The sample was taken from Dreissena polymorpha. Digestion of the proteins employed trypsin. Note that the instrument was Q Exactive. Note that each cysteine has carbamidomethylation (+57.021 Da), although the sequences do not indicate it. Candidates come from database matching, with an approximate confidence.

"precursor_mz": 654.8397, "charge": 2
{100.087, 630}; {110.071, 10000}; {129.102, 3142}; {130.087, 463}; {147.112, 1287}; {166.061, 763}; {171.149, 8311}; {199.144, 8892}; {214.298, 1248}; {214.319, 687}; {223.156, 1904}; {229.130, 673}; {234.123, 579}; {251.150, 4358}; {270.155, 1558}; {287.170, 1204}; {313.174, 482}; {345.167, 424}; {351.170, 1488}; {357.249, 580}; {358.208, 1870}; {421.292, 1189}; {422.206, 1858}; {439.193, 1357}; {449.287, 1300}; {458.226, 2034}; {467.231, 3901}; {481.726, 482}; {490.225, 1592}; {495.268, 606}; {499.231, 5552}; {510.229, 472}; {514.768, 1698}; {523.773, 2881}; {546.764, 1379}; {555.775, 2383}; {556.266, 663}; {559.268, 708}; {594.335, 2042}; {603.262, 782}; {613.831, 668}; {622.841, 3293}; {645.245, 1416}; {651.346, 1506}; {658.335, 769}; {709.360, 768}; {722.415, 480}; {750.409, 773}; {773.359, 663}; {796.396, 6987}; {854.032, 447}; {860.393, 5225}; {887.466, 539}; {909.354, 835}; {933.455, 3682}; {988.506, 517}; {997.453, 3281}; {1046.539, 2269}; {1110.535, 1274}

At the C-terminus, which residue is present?
Lysine, symbol K.

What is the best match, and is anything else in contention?
VVLHSDVHAGM(ox)K (99%)

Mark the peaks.
m/z 110.07: imm H
m/z 129.10: y1-H2O+
m/z 130.09: y1-NH3+
m/z 147.11: y1+
m/z 171.15: a2+
m/z 199.14: b2+
m/z 223.16: internal-LH-CO
m/z 251.15: internal-LH
m/z 287.17: y3-CH4SO+
m/z 351.17: y3+
m/z 358.21: y4-CH4SO+
m/z 421.29: a4+
m/z 422.21: y4+
m/z 439.19: internal-HSDV
m/z 449.29: b4+
m/z 467.23: y9-CH4SO++
m/z 490.23: y9-H2O++
m/z 495.27: y5-CH4SO+
m/z 499.23: y9++
m/z 523.77: y10-CH4SO++
m/z 546.76: y10-H2O++
m/z 555.78: y10++
m/z 559.27: y5+
m/z 594.34: y6-CH4SO+
m/z 622.84: precursor-CH4SO++
m/z 651.35: b6+
m/z 658.34: y6+
m/z 709.36: y7-CH4SO+
m/z 722.42: a7+
m/z 750.41: b7+
m/z 773.36: y7+
m/z 796.40: y8-CH4SO+
m/z 860.39: y8+
m/z 887.47: b8+
m/z 933.46: y9-CH4SO+
m/z 997.45: y9+
m/z 1046.54: y10-CH4SO+
m/z 1110.54: y10+

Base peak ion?
That peak, m/z 110.071, is imm H: the immonium ion of histidine.

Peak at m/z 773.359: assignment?
Peak m/z 773.359 -> y7+: the last 7 residues (DVHAGMK), charge 1+.